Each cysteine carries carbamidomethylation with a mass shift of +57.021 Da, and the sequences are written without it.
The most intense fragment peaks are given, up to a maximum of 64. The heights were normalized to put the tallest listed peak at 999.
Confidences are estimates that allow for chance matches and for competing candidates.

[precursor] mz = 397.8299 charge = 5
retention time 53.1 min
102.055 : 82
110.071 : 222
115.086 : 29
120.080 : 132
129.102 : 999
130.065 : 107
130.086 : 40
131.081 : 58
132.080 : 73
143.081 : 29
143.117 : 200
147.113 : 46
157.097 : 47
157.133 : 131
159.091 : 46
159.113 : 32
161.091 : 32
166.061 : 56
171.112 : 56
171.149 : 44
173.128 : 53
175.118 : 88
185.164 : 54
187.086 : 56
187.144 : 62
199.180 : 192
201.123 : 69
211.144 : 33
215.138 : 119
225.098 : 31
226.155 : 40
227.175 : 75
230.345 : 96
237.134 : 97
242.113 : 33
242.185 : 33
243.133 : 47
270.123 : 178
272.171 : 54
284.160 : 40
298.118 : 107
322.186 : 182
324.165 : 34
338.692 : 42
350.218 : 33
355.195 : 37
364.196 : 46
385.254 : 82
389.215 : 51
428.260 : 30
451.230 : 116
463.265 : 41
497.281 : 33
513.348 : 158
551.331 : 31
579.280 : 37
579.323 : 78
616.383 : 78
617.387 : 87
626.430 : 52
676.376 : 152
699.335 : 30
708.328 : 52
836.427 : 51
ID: LLASTLVHSVKKEQEFR (0.99)
Mods: none
Calculated monoisotopic mass: 1984.1106 Da
Precursor mass error: +1.3 ppm
Matched intensity: 24%
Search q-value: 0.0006
From protein: Bcl-2-associated transcription factor 1 (BCLAF1, Q9NYF8)
Species: Homo sapiens
Fragment assignments: 102.055 (Imm-E), 110.071 (Imm-H), 120.080 (Imm-F), 175.118 (y1), 199.180 (a2), 227.175 (b2), 322.186 (y2), 324.165 (internal VHS), 350.218 (internal LVH), 355.195 (y8+++), 451.230 (y3), 579.280 (y4), 708.328 (y5), 836.427 (y6)

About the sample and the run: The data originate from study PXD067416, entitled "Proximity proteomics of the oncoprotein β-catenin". Taxonomy: Homo sapiens. Conditions of this sample: strain: HEK293T; material: cells, streptavidin pull-down of biotinylated proteins; treatment: biotin; dose: 500 µM biotin; time: 3 h biotin labelling; medium: DMEM with 10% fetal bovine serum. The peptides come from proteins digested with trypsin. The fragmentation method was HCD, and the measurements were made on LTQ Orbitrap Velos.